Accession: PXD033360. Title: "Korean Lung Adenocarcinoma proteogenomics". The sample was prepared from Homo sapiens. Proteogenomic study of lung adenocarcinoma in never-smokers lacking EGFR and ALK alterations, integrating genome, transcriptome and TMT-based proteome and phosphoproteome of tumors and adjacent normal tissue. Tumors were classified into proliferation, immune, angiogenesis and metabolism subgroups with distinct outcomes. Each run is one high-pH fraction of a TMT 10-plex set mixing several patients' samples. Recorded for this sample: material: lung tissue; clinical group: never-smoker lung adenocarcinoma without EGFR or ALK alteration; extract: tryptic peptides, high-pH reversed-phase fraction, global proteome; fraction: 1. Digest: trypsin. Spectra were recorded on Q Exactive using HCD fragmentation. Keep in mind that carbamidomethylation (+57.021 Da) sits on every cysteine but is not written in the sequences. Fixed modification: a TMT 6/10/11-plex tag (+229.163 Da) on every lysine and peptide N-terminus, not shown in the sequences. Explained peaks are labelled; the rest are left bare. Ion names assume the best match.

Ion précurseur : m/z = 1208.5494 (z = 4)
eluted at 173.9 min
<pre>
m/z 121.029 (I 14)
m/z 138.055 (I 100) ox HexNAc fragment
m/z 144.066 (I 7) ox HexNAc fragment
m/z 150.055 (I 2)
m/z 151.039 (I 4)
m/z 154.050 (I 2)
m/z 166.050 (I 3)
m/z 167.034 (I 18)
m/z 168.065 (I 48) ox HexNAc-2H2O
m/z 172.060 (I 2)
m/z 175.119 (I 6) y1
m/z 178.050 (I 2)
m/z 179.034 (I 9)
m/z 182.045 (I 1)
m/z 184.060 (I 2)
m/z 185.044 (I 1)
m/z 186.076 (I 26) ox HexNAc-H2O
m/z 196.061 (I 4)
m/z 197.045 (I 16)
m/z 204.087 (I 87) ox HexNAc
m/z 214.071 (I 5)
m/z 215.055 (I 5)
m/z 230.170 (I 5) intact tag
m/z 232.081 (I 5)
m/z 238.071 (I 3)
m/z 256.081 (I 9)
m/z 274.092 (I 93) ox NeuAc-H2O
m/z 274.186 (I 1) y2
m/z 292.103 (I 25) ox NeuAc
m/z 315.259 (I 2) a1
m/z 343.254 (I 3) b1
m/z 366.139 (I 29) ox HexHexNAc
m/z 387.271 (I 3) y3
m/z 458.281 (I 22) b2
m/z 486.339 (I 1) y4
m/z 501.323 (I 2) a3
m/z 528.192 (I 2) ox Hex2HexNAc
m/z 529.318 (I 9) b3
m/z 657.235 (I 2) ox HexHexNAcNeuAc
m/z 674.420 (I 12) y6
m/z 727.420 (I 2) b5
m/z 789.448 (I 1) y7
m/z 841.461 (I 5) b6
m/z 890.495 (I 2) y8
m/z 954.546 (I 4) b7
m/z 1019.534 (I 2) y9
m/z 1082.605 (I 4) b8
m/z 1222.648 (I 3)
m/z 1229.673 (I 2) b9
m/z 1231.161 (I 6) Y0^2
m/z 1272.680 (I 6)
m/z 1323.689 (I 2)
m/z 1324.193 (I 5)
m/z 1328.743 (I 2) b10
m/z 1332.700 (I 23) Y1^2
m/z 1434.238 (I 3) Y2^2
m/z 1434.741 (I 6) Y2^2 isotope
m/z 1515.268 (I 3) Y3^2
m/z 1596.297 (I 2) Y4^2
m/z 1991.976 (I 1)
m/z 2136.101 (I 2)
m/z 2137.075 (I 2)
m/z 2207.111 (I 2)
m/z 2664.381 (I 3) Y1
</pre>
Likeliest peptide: LDAPTNLQFVNETDSTVLVR, glycosylated (about 2368 Da of glycan, composition uncertain), taking the precursor as the M+2 isotope peak - 0.90
Neutral mass: 4830.168 Da